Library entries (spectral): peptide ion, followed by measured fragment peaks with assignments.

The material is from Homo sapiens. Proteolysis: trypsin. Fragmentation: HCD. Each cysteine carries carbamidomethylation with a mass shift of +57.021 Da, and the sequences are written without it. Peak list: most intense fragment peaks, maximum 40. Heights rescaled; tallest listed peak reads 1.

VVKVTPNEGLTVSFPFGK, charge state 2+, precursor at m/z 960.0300
102.056[0.05] imm(E)
120.081[0.10] imm(F)
129.103[1.00] y1-H2O
136.076[0.05]
171.150[0.09] a2
175.119[0.10]
183.149[0.06]
185.129[0.04]
199.145[0.06] b2
204.135[0.10] y2
228.171[0.06] internal-VK
261.161[0.04]
327.240[0.19] b3
329.219[0.10] internal-KVT
355.234[0.09]
408.298[0.08] b4-H2O
426.308[0.47] b4
428.287[0.05] internal-VKVT
430.245[0.05] y4-H2O
448.256[0.49] y4
456.282[0.12]
509.345[0.04] b5-H2O
527.356[0.25] b5
543.322[0.04]
595.326[0.04] y5
682.355[0.20] y6
781.424[0.05] y7
852.458[0.04] y16-NH3 2+
860.968[0.26] y16 2+
882.475[0.03] y8
932.948[0.04]
936.468[0.04]
951.532[0.03] prec-NH3 2+
952.030[0.05] prec-NH3 2+ iso1
1392.716[0.58] y13
1471.804[0.04] b14
1472.790[0.04]
1493.765[0.34] y14
1592.822[0.05] y15
1593.828[0.13]
Probability: 90%